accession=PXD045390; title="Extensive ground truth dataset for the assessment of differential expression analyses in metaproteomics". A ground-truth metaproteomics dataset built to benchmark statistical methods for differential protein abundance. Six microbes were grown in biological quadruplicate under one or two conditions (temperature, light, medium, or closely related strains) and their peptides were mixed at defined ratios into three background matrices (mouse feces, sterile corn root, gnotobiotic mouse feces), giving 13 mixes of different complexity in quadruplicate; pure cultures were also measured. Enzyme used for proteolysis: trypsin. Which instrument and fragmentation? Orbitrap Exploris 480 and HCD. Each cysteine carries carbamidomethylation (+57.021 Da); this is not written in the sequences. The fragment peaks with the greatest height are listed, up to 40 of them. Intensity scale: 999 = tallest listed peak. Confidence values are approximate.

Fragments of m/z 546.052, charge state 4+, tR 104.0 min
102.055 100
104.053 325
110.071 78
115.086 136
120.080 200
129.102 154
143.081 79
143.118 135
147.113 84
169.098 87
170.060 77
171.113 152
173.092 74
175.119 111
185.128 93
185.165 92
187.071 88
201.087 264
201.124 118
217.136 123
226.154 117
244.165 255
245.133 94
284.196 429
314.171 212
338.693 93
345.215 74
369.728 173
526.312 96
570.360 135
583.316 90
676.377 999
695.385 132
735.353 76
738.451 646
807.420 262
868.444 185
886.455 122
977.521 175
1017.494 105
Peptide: ETEKLVADMLAELPAPKPTK (90%)
Modifications: none | Molecular formula: C97H165N23O31S | Theoretical neutral mass: 2180.1763 Da | Backbone bonds with an ion: 7 of 19 | Precursor neutral mass: 2180.179 Da | Order not shown by the fragments: E1-D8, A11-L13, P14-A15, P16-K17, P18-T19
Ions assigned:
147.11  y1+
345.22  y3+
570.36  y5+
738.45  y7+
369.73  y7++
526.31  y10++
886.46  b8+
1017.49  b9+
129.10  y1-H2O+
583.32  b5-H2O+
868.44  b8-H2O+
102.06  a1+
314.17  int LAE
104.05  Imm-M
Looks chimeric with: IGIMPGSIFR (2+, m/z 545.81): b2+ 171.11, y1+ 175.12, b3+ 284.20, y6+ 676.38, y7+ 807.42, y9+ 977.52